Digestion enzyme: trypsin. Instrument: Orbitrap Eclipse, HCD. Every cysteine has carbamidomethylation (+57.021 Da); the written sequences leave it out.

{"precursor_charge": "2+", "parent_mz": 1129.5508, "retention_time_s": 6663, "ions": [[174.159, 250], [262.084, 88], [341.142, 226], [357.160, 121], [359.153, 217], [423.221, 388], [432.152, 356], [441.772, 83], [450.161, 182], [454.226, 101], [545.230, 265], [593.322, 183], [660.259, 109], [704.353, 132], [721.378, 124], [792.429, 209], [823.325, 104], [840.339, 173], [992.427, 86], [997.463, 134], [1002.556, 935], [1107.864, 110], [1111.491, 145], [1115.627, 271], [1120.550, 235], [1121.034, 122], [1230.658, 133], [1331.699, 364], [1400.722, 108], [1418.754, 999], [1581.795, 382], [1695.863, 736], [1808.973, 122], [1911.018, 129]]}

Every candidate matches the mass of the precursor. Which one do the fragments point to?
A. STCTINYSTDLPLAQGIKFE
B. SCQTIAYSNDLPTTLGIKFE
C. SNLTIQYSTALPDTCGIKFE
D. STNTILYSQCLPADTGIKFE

A = STCTINYSTDLPLAQGIKFE.

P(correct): 0.99
Fragment assignments: {"262.084": "internal TC", "423.221": "y3", "432.152": "b4-18", "450.161": "b4", "545.230": "b5-18", "593.322": "y5", "660.259": "b6-17", "704.353": "y6-17", "721.378": "y6", "792.429": "y7", "823.325": "b7-17", "840.339": "b7", "1002.556": "y9", "1115.627": "y10", "1120.550": "p-18^2", "1121.034": "p-17^2", "1230.658": "y11", "1331.699": "y12", "1400.722": "y13-18", "1418.754": "y13", "1581.795": "y14", "1695.863": "y15", "1808.973": "y16"}